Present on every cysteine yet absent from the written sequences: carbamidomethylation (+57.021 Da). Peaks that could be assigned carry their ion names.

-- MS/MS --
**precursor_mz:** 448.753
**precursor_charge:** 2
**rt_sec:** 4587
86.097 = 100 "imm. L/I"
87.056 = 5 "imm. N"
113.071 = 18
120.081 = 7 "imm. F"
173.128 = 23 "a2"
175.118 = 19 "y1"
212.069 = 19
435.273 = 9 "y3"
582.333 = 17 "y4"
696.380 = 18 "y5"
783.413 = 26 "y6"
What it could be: {"LSNFFLR": 0.99}
Mods: none | Calculated monoisotopic mass: 895.4916 Da | Observed mass: 895.491 Da | Stretches of unproven order: F5-L6

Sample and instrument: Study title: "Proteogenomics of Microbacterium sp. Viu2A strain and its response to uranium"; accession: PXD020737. Organism: Microbacterium sp. Experimental condition: strain: Viu2A. Digestion enzyme: trypsin. Spectrometer: Q Exactive HF.